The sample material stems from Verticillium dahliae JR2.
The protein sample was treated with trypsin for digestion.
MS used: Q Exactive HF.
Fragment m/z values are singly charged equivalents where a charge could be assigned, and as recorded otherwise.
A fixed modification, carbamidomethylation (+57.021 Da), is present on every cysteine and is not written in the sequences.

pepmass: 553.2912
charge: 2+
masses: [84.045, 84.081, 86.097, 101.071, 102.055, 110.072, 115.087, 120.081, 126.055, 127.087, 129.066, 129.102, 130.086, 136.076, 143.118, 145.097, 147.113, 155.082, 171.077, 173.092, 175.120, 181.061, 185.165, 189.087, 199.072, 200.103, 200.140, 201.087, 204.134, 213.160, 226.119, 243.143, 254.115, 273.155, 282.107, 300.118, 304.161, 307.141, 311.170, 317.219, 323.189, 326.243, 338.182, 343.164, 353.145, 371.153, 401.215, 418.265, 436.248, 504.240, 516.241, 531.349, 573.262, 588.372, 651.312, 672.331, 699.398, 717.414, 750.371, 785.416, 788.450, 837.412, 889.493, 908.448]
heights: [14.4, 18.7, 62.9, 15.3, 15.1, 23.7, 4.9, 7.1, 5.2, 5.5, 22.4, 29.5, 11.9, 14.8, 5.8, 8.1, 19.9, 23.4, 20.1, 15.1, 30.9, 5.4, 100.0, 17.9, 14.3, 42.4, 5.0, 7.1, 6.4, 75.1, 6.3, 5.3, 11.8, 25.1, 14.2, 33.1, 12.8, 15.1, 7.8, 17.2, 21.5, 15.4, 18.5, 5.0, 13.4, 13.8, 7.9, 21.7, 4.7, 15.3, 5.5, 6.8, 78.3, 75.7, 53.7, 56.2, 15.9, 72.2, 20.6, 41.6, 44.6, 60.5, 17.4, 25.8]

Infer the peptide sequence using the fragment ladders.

Precursor m/z = 553.2912, charge = 2+, neutral mass = 1104.568 Da.

With water plus a proton (19.018) as the starting point, the y ladder from the C-terminus reads:
y1 147.113: +128.095 = K
y3 317.219: +170.106 = a gap that fits A + V, or G + L/I (order open)
y4 418.265: +101.046 = T
y5 531.349: +113.084 = L/I
y6 588.372: +57.023 = G
y7 717.414: +129.042 = E
y8 788.450: +71.036 = A
y9 889.493: +101.043 = T
Remaining mass between the last y ion and MH+: 216.08 = a gap that fits D + T, or E + S (order open)

That gives [216.08]TAEGLT[170.106]K; these steps do not settle the rest. Leu and Ile weigh the same, so both are written L.

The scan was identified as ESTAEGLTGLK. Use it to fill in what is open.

Gap 216.08 -> ES (216.075)
Gap 170.106 -> GL (170.106)
Its calculated mass is 1104.566 Da, and the precursor gives 1104.568.

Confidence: high, 99%
Fragment ions: immonium E-H2O at 84.05, immonium K-NH3 at 84.08, immonium L/I at 86.10, a1 at 102.06, y1-H2O at 129.10, y1-NH3 at 130.09, y1 at 147.11, a2 at 189.09, b2-H2O at 199.07, b3-H2O at 300.12, y3 at 317.22, b4-H2O at 371.15, y4 at 418.27, y9-H2O²⁺ at 436.25, y5 at 531.35, y6 at 588.37, y7-H2O at 699.40, y7 at 717.41, y8 at 788.45, y9 at 889.49